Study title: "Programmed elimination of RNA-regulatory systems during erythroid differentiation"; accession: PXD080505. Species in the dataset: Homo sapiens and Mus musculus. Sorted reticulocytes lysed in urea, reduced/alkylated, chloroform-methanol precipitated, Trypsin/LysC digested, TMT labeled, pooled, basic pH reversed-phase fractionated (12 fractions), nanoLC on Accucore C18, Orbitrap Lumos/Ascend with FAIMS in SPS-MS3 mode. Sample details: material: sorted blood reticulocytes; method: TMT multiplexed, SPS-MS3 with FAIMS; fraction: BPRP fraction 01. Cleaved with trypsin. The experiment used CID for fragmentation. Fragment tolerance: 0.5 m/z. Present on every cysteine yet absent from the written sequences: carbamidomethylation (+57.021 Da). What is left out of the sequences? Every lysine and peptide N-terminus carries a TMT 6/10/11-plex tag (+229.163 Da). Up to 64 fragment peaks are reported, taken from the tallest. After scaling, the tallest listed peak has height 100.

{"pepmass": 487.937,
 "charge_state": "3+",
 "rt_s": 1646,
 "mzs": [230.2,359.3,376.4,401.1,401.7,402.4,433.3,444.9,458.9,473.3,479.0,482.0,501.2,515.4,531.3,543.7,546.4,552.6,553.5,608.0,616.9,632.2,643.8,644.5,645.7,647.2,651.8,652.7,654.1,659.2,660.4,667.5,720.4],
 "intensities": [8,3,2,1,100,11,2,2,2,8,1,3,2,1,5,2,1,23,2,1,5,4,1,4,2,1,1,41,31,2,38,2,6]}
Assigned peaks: -
Leading candidate: unknown
Measured neutral mass: 1460.789 Da